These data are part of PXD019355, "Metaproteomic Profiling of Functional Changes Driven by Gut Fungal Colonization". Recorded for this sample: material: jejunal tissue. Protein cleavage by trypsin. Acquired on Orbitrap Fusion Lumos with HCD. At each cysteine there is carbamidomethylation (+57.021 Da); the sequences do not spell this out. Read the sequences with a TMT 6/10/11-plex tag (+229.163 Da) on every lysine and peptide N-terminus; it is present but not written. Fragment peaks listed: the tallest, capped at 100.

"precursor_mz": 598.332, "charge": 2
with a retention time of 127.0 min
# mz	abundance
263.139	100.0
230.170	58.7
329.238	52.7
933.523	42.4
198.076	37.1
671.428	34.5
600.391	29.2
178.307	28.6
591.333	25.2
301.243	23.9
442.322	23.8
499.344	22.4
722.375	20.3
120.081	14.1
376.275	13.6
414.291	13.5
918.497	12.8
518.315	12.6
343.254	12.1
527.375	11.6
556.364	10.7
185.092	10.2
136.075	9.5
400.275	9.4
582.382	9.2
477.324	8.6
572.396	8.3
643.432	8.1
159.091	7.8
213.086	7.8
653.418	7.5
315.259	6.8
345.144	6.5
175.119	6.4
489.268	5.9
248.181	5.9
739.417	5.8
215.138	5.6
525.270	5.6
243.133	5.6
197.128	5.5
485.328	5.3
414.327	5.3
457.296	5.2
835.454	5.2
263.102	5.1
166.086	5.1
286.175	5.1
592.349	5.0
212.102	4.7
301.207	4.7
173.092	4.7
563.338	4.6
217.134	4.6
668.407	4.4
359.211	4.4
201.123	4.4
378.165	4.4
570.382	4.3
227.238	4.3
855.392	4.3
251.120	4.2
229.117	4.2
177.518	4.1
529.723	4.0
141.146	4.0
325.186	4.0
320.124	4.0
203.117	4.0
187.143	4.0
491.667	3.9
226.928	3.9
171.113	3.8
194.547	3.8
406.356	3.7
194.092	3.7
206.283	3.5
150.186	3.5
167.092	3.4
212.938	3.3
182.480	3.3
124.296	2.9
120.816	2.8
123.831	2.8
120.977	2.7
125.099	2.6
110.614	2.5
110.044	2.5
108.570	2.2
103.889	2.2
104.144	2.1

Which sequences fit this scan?
1) VLGTAFDPF | 99%

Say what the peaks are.
  120.08 imm. F
  166.09 y_1
  230.17 whole tag
  263.14 y_2
  301.24 a_1
  329.24 b_1
  378.17 y_3
  414.33 a_2
  442.32 b_2
  499.34 b_3
  572.40 a_4
  582.38 b_4-H2O
  600.39 b_4
  643.43 a_5
  653.42 b_5-H2O
  671.43 b_5
  933.52 b_7

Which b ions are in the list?
b1, b2, b3, b4, b5 and b7.